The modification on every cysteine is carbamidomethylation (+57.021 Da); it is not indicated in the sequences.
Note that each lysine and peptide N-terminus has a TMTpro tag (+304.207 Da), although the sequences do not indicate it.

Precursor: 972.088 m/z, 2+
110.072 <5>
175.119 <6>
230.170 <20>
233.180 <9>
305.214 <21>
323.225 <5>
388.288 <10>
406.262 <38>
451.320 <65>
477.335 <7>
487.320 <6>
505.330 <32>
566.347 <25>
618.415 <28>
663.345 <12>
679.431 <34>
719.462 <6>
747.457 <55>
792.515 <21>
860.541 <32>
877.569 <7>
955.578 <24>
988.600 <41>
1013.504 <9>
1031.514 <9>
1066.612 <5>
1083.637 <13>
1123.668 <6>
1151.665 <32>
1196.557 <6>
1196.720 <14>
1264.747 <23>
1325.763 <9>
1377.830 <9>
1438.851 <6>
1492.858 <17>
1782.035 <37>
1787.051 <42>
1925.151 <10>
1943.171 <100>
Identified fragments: intact tag 305.214, b1 406.262, y1 451.320, a2 477.335, b2-H2O 487.320, b2 505.330, y2 566.347, b3 618.415, y3 679.431, a4 719.462, b4 747.457, y4 792.515, b5 860.541, y5 955.578, b6 988.600, y6-NH3 1066.612, y6 1083.637, a7 1123.668, b7 1151.665, y7 1196.720, b8 1264.747, y8 1325.763, b9 1377.830, y9 1438.851, b10 1492.858, precursor 1943.171
Candidates, best first:
  TVLELQYILDK: 0.99
Theoretical neutral mass: 1942.1636 Da | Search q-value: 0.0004

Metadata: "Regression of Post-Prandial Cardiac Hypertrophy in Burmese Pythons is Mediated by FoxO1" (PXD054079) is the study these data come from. Material from Python bivittatus was analysed. Recorded for this sample: material: heart ventricle tissue; mixed: pooled feeding timepoints (TMT multiplex). enzyme=trypsin. Acquisition instrument: Q Exactive HF-X. The peak lists were processed by MaxQuant, which moves fragments of known charge to their 1+ m/z.